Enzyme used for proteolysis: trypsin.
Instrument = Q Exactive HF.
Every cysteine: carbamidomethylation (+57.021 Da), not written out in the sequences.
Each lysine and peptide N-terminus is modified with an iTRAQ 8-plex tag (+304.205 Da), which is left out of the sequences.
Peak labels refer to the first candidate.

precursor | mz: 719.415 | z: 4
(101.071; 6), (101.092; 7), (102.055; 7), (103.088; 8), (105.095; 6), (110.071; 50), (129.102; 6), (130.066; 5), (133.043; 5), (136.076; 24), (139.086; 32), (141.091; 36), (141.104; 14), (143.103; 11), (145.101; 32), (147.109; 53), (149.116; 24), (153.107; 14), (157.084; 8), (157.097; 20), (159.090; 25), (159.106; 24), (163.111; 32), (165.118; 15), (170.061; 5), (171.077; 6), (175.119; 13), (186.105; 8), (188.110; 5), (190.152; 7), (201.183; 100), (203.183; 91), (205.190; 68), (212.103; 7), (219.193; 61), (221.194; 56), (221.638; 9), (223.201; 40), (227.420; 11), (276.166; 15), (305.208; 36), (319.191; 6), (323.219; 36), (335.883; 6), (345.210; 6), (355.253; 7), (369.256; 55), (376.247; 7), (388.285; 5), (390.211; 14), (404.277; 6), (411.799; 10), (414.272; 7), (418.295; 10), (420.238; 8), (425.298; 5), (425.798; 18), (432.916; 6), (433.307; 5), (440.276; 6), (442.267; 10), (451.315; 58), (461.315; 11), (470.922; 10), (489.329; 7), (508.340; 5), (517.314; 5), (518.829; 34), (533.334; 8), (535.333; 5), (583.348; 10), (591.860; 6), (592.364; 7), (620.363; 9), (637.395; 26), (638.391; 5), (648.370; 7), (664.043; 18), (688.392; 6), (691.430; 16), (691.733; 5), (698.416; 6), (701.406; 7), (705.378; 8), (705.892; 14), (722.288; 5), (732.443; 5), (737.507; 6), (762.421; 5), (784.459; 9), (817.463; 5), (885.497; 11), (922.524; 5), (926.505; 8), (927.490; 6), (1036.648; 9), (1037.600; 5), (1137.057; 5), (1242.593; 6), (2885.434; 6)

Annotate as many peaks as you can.
* 451.32 = y1
* 637.40 = y2
* 784.46 = y3
* 885.50 = y4
* 737.51 = b1
* 369.26 = b1^2
* 425.80 = b2^2
* 461.32 = b3^2
* 1036.65 = b4
* 518.83 = b4^2
* 583.35 = b5^2
* 533.33 = b6^3
* 664.04 = b9^3
* 620.36 = y2-17
* 102.06 = imm E
* 136.08 = imm Y
* 159.09 = imm W
* 305.21 = tag ion

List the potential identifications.
KIADEKYNDTFWK (firm)

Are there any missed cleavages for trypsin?
Yes; the enzyme missed 2, after K1 and K6.